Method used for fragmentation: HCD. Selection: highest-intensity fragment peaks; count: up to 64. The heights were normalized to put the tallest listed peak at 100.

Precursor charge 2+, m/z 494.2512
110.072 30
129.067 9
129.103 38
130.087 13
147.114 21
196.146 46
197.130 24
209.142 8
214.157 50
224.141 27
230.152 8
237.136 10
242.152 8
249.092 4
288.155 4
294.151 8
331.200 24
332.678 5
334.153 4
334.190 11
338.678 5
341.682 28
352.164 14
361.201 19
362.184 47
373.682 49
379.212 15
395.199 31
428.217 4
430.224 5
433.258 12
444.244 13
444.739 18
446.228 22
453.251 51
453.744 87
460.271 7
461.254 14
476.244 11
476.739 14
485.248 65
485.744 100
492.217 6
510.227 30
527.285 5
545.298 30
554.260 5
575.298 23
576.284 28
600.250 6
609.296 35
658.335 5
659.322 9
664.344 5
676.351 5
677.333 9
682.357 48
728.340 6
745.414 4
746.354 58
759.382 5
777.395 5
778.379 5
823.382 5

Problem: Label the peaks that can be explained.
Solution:
* 110.072 = Imm-H
* 129.103 = y1-18
* 130.087 = y1-17
* 147.114 = y1
* 209.142 = int(HV-28)
* 214.157 = a2
* 224.141 = b2-18
* 230.152 = y2-64
* 237.136 = int(HV)
* 242.152 = b2
* 249.092 = int(TM(ox))
* 288.155 = b5-18(2+)
* 294.151 = y2
* 331.200 = y3-64
* 338.678 = b6-18(2+)
* 341.682 = y6-64(2+)
* 352.164 = int(HVD)
* 361.201 = b3-18
* 362.184 = b3-17
* 373.682 = y6(2+)
* 379.212 = b3
* 395.199 = y3
* 430.224 = y7(2+)
* 446.228 = y4-64
* 460.271 = b4-18
* 461.254 = b4-17
* 485.248 = prec-18(2+)
* 485.744 = prec-17(2+)
* 492.217 = y4-18
* 510.227 = y4
* 545.298 = y5-64
* 575.298 = b5-18
* 576.284 = b5-17
* 609.296 = y5
* 676.351 = b6-18
* 677.333 = b6-17
* 682.357 = y6-64
* 728.340 = y6-18
* 746.354 = y6
* 777.395 = b7-64
* 823.382 = b7-18

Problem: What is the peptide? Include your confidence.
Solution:
* QIHVDTM(ox)K 99%